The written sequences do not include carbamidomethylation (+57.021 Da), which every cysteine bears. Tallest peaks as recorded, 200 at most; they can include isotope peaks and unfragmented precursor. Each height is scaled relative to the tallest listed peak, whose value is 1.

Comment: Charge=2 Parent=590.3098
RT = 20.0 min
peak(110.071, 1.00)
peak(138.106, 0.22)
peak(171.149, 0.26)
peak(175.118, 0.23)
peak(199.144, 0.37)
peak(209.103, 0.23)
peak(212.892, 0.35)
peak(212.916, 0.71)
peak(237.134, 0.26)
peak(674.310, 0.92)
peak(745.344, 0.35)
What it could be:
1) VVVHAPADESR | 0.90
Error: +0.6 ppm
Matched intensity: 74%
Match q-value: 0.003
Neutral mass: 1178.605 Da
Residues the ladder does not order: V3-H4, P6-S10
Matched peaks: 110.071 (Imm-H); 674.310 (y6); 199.144 (b2); 745.344 (y7); 171.149 (a2); 237.134 (internal VH); 175.118 (y1); 209.103 (internal HA)

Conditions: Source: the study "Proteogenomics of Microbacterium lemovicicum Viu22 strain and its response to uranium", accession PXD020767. Sample organism: Microbacterium sp. LEw-1055. Shotgun proteomics of the bacterium Microbacterium lemovicicum Viu22 exposed to 10 µM uranyl nitrate versus an untreated control, sampled at 30 min, 4 h and 24 h. Proteins were identified against a database derived from the strain's complete genome. Sample details: strain: Viu22. enzyme=trypsin. Source instrument: Q Exactive HF.